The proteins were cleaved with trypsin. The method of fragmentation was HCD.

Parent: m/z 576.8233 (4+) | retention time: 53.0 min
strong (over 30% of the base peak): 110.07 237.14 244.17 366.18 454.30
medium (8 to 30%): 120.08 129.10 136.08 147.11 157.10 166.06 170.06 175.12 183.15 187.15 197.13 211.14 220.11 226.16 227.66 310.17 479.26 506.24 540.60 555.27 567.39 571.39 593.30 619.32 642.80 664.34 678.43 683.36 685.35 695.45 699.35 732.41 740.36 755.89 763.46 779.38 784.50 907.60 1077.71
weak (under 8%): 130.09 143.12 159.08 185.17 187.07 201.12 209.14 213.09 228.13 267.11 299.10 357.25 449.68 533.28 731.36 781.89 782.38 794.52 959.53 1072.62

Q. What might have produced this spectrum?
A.
1) VHELNADPDVHGILVQLPLPK [high]

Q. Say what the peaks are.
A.
* 244.17 = y2
* 454.30 = y4
* 237.14 = b2
* 110.07 = Imm-H
* 366.18 = b3
* 642.80 = b12(2+)
* 129.10 = y1-18
* 593.30 = b5
* 147.11 = y1
* 699.35 = b13(2+)
* 664.34 = b6
* 506.24 = internal PDVHG
* 567.39 = y5
* 183.15 = internal LP-28
* 755.89 = b14(2+)
* 479.26 = b4
* 695.45 = y6
* 779.38 = b7
* 226.16 = y2-18
* 211.14 = internal LP
* 227.66 = y4(2+)
* 1077.71 = y10
* 907.60 = y8
* 763.46 = y14(2+)
* 678.43 = y6-17
* 209.14 = a2
* 187.07 = internal AD
* 130.09 = y1-17
* 228.13 = internal LN
* 357.25 = y3
* 267.11 = internal HE
* 213.09 = internal DP
* 794.52 = y7
* 159.08 = internal AD-28

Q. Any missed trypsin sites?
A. None present.